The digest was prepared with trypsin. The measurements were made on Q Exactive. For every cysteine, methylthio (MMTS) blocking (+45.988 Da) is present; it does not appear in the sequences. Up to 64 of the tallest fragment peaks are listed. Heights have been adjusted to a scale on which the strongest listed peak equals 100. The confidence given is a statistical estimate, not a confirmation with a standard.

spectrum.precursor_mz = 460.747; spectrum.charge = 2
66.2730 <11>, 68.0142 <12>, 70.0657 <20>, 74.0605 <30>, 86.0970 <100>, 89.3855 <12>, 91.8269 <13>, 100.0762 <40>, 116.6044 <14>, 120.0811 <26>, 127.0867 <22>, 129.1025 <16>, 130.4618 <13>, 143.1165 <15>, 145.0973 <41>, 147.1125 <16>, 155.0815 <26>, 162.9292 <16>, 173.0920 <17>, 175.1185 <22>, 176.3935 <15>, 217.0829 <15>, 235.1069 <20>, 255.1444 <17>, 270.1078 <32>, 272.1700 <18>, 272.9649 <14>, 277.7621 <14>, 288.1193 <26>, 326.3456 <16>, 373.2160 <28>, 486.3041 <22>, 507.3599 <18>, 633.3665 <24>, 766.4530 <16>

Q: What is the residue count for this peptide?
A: 8 residues in total.

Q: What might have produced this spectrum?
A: ATDFITPR (99%)

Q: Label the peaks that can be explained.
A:
70.0657 Imm-P
74.0605 Imm-T
86.0970 Imm-L/I
120.0811 Imm-F
145.0973 a2
155.0815 b2-18
173.0920 b2
175.1185 y1
217.0829 int. TD
255.1444 y2-17
270.1078 b3-18
272.1700 y2
288.1193 b3
373.2160 y3
486.3041 y4
633.3665 y5

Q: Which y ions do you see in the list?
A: y1, y2, y3, y4 and y5.